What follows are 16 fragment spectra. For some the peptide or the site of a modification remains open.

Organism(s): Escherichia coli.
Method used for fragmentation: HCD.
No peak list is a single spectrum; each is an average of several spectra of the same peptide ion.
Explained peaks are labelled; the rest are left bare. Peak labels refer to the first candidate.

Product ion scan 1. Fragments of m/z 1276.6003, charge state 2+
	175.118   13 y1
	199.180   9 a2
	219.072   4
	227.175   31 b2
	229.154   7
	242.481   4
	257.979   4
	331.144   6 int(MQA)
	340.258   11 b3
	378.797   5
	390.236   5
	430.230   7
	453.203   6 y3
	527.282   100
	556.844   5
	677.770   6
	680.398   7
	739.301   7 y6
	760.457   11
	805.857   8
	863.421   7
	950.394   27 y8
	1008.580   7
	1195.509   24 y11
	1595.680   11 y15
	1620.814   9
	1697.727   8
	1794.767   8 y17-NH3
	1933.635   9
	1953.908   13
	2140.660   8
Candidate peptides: {"IILMQAAN(+0.98)TGLTEGSTPNGNDYDR": "fairly high"}
Elemental formula: C106H170N30O41S; Calculated monoisotopic mass: 2551.1860 Da

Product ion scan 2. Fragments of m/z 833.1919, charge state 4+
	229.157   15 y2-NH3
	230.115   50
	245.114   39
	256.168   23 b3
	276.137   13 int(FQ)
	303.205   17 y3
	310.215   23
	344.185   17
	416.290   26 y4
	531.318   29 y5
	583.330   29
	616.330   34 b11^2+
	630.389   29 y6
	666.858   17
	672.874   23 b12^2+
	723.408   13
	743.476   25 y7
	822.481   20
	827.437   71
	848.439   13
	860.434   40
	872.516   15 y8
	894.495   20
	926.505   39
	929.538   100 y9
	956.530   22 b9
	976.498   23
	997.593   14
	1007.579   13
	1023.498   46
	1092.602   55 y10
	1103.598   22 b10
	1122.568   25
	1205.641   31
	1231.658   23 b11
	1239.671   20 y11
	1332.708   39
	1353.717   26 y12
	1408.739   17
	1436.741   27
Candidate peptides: {"IAAPFKQAEFQILYGEGINFYGELVDLGVK": "high"}
Elemental formula: C158H237N35O44; Calculated monoisotopic mass: 3328.7384 Da

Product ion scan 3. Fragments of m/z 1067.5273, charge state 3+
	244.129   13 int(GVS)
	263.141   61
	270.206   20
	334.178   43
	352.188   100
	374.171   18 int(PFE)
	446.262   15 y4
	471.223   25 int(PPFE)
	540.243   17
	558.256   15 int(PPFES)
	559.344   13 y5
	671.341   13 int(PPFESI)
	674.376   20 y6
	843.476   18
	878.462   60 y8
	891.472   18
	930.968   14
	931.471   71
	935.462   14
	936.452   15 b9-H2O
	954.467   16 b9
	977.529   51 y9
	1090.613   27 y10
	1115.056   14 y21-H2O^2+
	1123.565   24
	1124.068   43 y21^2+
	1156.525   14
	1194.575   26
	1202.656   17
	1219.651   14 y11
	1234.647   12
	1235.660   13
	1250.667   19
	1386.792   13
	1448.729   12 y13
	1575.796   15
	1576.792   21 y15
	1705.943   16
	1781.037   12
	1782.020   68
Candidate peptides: {"IN(+0.98)FGVSATYPPFESIGAN(+0.98)NEIVGFDIDLAK": "low", "IN(+0.98)FGVSATYPPFESIGANN(+0.98)EIVGFDIDLAK": "low"}

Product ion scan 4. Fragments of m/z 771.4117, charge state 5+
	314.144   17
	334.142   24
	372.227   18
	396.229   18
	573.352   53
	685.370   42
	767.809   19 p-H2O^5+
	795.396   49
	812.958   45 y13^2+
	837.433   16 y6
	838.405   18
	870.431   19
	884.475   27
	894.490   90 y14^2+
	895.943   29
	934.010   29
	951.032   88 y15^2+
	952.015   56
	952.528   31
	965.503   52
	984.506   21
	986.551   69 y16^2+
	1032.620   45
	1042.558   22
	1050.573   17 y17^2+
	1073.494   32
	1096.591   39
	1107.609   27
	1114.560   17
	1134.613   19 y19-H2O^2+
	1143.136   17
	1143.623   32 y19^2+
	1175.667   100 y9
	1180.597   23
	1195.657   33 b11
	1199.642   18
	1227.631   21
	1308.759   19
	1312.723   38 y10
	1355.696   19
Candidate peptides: {"IVLEAGVREPMIMQAN(+0.98)QALYAQLHPLKESIFWR": "fairly high"}
Elemental formula: C176H278N46O47S2; Calculated monoisotopic mass: 3852.0219 Da

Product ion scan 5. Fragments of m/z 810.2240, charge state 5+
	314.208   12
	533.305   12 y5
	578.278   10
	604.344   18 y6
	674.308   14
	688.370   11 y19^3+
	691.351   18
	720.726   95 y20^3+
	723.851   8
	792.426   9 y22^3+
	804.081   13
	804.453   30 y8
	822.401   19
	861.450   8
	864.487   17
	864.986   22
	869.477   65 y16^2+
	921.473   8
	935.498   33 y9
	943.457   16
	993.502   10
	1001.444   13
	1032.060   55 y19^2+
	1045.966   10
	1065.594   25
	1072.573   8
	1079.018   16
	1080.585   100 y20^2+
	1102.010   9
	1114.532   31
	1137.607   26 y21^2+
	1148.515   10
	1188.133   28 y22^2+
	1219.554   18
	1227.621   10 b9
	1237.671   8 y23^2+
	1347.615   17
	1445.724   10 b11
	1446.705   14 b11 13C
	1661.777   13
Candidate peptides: {"IIYDYFRQQFAQVTNPPIDPLREAHVMSLATSIGR": "fairly high"}
Elemental formula: C183H284N50O52S; Calculated monoisotopic mass: 4046.0836 Da

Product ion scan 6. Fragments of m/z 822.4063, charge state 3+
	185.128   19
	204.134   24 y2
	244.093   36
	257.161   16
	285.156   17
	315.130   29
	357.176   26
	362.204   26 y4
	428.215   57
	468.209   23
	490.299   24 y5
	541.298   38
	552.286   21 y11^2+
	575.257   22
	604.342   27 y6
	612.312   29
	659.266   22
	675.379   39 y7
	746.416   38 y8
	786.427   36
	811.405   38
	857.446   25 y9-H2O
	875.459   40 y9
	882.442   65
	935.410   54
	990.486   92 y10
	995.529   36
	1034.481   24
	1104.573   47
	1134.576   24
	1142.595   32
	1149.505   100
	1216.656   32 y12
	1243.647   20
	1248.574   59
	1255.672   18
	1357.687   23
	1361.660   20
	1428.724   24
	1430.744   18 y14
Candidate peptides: {"KDEDGN(+0.98)YLVDVILDEAANKGTGK": "fairly high", "KDEDGNYLVDVILDEAAN(+0.98)KGTGK": "very low"}
Elemental formula: C105H169N27O41; Calculated monoisotopic mass: 2464.1969 Da

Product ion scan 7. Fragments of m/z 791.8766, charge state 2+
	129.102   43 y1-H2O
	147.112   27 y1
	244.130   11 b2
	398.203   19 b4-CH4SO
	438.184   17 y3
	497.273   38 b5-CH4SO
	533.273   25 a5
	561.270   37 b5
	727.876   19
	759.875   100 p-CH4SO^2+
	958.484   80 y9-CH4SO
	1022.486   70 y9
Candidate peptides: {"KDAM(+15.99)VPM(+15.99)GGLLC(+57.02)MK": "fairly high"}
Elemental formula: C65H115N17O20S4; Calculated monoisotopic mass: 1581.7387 Da

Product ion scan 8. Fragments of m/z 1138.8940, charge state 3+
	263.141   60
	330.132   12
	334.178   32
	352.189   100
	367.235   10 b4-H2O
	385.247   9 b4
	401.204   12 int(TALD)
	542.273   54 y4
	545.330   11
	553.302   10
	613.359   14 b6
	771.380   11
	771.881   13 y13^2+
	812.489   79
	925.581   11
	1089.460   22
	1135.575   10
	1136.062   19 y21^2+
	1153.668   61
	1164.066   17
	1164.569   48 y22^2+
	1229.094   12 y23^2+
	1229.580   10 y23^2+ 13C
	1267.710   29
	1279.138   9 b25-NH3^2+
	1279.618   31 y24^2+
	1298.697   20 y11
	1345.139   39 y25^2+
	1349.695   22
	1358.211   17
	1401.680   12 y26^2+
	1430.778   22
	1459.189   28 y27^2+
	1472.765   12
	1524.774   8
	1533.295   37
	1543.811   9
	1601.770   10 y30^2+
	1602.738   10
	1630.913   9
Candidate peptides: {"IVTALDIMTEGPLGGAAFN(+0.98)N(+0.98)EFGRPALN(+0.98)GYFR": "fairly high"}
Elemental formula: C154H232N38O48S; Calculated monoisotopic mass: 3413.6602 Da

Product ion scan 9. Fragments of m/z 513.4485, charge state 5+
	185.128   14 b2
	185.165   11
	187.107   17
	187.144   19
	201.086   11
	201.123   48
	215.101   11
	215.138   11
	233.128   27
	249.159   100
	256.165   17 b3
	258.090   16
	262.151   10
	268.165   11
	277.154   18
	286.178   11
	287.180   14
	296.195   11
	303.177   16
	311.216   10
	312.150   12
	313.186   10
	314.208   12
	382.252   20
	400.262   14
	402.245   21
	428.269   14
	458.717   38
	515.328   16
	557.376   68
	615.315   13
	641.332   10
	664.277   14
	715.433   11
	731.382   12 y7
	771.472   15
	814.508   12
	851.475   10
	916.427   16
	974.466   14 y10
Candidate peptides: {"IAAVAEDGEPC(+57.02)VTYIGADGAGHYVK": "low"}

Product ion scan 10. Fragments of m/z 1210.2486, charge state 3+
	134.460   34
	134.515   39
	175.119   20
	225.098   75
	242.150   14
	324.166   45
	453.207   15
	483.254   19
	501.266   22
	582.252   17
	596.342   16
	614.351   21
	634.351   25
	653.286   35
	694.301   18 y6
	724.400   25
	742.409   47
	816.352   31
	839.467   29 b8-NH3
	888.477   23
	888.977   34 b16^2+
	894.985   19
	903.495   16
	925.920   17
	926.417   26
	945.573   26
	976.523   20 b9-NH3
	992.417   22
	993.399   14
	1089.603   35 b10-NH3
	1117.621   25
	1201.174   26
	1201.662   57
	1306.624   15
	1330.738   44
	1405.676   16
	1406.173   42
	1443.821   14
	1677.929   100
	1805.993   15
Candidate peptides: {"IIAVGHQHHLN(+0.98)VVGWNPGPALSVSM(+15.99)GDMPDDGYK": "very low", "IIAVGHQHHLNVVGWN(+0.98)PGPALSVSM(+15.99)GDMPDDGYK": "very low", "IIAVGHQHHLNVVGWN(+0.98)PGPALSVSMGDM(+15.99)PDDGYK": "very low", "VFNHEHKPGARLSGWYDFNDNWRIGSQLER": "very low"}

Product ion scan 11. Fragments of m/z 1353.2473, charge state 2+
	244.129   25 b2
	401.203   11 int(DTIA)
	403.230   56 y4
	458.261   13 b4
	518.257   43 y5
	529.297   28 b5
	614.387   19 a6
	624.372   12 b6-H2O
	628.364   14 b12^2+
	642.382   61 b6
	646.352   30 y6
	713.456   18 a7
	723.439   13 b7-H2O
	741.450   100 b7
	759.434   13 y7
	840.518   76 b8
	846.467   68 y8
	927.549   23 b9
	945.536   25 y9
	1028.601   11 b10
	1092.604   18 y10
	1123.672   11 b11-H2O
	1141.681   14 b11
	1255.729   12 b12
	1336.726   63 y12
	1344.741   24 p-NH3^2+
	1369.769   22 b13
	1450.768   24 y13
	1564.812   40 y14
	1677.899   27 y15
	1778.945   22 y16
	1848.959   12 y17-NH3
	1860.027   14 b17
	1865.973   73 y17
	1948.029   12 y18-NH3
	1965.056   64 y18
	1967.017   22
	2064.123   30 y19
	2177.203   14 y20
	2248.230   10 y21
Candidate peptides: {"KDTIALVVSTLNNPFFVSLKDGAQK": "high"}
Elemental formula: C123H201N31O37; Calculated monoisotopic mass: 2704.4800 Da

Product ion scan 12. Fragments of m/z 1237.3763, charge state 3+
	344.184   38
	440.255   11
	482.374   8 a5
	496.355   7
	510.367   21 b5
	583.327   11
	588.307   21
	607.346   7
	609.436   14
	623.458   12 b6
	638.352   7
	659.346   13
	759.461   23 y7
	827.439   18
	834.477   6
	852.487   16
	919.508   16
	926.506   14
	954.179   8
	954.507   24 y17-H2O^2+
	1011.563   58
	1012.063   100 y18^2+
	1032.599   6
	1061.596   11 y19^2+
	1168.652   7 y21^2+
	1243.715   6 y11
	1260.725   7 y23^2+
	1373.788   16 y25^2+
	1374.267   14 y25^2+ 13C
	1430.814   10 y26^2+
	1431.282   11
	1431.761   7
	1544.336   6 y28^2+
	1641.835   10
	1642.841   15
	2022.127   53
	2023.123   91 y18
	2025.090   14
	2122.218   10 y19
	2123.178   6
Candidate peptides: {"ILIGLLVQNPELATLVPPLEN(+0.98)LDENKLPGLGLFR": "medium", "ILIGLLVQNPELATLVPPLENLDEN(+0.98)KLPGLGLFR": "very low"}

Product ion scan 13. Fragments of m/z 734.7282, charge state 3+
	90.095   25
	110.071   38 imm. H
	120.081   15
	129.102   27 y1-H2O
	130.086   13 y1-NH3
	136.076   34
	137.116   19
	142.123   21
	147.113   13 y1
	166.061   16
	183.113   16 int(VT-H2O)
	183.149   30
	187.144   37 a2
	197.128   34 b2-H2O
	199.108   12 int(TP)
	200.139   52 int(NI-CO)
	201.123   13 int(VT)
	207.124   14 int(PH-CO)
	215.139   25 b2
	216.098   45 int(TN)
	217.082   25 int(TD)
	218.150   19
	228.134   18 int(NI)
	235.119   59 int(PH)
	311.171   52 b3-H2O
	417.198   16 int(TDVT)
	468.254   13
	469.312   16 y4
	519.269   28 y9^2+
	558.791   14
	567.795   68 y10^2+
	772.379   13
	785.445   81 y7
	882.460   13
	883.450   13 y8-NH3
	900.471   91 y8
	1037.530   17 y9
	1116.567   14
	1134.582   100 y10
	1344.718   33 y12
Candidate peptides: {"ITNITDVTPIPHN(+0.98)GCRPPKK": "fairly high"}
Elemental formula: C96H160N28O29S; Calculated monoisotopic mass: 2201.1627 Da

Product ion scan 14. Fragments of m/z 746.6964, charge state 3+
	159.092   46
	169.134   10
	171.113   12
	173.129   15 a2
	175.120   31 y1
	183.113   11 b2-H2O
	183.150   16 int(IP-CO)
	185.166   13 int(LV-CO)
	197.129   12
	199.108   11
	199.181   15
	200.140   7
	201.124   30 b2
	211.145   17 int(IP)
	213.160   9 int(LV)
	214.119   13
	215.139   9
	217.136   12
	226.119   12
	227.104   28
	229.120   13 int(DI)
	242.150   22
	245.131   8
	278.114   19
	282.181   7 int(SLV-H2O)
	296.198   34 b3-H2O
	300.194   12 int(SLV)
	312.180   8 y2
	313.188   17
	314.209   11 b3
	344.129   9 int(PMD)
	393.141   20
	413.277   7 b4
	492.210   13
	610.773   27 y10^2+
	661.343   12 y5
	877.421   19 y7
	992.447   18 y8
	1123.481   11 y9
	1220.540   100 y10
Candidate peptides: {"ISLVVN(+0.98)YDIPMDSESYVHR": "high"}
Elemental formula: C99H152N24O33S; Calculated monoisotopic mass: 2237.0674 Da

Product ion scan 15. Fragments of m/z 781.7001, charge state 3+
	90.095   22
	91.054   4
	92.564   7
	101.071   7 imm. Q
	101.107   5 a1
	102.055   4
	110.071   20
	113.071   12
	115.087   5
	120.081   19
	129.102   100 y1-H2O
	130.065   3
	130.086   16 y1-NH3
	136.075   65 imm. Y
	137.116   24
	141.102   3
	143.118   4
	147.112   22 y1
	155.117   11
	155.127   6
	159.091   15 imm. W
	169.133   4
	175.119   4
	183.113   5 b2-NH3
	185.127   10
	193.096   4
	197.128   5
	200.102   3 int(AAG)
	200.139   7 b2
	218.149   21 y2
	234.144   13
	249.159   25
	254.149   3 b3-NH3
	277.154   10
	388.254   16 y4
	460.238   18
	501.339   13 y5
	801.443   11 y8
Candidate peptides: {"KAAAGYSNCCKDSGWGQDIGLAK": "fairly high"}
Elemental formula: C99H155N29O33S2; Calculated monoisotopic mass: 2342.0784 Da

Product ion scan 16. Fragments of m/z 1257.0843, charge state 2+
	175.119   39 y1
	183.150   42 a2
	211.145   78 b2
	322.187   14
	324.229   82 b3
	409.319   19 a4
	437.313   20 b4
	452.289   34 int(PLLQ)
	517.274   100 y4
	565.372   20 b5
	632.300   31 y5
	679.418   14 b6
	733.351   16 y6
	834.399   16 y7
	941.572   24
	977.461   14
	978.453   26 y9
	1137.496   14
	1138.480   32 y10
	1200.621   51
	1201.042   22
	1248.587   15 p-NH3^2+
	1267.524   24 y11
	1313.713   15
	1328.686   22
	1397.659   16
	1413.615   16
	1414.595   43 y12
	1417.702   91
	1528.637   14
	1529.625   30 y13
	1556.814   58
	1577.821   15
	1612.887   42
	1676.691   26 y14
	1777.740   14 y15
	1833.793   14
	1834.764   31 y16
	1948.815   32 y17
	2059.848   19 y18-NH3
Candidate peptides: {"IPLLQNGTFDFEC(+57.02)GSTTN(+0.98)NVER": "fairly high"}
Elemental formula: C107H165N29O39S; Calculated monoisotopic mass: 2512.1540 Da